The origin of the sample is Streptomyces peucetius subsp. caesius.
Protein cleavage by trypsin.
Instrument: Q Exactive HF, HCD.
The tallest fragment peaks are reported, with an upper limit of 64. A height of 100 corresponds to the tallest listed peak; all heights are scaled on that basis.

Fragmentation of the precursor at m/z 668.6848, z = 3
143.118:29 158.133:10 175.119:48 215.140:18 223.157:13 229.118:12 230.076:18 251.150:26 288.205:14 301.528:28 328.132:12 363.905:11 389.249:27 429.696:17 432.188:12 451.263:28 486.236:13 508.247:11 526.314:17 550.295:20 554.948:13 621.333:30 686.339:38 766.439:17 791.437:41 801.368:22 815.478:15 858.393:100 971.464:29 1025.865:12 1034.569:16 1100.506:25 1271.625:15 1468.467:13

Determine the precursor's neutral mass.
That works out to 2003.033 Da: (m/z − 1.00728) × 3.

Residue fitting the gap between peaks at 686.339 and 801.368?
Peak-to-peak difference 115.029; matches aspartate (D), residue mass 115.027.

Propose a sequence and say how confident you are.
LDLHAALGLELGDC[Carbamidomethyl]HTIR
Estimated probability: 99%
Could also be: n/a

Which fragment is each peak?
175.119 y1, 215.140 TI internal, 223.157 LH-CO internal, 229.118 b2, 251.150 LH internal, 288.205 y2, 389.249 y3, 429.696 y7 2+, 486.236 y8 2+, 526.314 y4, 550.295 b5, 554.948 y15 3+, 621.333 b6, 686.339 y5, 791.437 b8, 801.368 y6, 858.393 y7, 971.464 y8, 1100.506 y9